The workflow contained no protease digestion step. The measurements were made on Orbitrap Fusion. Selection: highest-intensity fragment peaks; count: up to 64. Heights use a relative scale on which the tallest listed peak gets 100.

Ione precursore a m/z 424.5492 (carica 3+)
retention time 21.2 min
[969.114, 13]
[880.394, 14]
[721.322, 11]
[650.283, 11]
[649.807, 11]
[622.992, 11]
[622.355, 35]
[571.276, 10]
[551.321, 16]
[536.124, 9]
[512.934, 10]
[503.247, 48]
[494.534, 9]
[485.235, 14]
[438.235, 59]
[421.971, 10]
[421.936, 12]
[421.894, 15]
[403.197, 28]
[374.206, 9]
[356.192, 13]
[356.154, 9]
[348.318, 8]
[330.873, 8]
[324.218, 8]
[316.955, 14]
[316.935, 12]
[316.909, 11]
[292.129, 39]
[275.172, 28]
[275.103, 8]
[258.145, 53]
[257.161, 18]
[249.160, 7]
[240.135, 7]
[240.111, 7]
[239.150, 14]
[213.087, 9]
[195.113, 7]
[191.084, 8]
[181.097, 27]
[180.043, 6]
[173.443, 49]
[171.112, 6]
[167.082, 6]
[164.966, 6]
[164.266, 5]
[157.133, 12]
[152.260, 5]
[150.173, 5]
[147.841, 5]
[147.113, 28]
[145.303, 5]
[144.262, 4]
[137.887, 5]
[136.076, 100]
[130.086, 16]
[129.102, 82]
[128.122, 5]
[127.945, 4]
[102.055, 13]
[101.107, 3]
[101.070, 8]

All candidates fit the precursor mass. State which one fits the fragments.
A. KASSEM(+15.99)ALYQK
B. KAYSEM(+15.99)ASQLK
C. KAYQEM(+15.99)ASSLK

Answer: A

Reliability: 99%
Labelled peaks: 101.070 = immonium Q | 101.107 = a1 | 102.055 = immonium E | 129.102 = y1-H2O | 130.086 = y1-NH3 | 136.076 = immonium Y | 147.113 = y1 | 257.161 = y2-H2O | 258.145 = y2-NH3 | 275.172 = y2 | 292.129 = int. YQ | 356.192 = b4-H2O | 374.206 = b4 | 438.235 = y3 | 485.235 = b5-H2O | 503.247 = b5 | 551.321 = y4 | 622.355 = y5 | 650.283 = b6 | 721.322 = b7